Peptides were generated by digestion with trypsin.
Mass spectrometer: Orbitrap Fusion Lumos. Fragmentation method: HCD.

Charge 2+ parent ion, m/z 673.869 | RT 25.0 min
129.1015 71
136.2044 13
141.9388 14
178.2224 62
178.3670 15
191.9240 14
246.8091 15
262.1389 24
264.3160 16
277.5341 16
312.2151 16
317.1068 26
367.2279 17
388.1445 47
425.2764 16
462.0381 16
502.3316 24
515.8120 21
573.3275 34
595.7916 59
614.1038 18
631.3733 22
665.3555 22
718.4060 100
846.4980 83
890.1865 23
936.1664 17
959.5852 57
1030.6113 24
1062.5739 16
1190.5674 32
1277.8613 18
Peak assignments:
718.4060 y6
846.4980 y7
959.5852 y8
1030.6113 y9
515.8120 y9 2+
573.3275 y10 2+
317.1068 b3
388.1445 b4
665.3555 p-NH3 2+
First choice: SNDALKTEVLTR
Assignment confidence: 0.90
Other contenders: none
Molecular formula: C56H99N17O21 | Calculated mass: 1345.7201 Da | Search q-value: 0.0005 | Order not shown by the fragments: S1-N2, T7-R12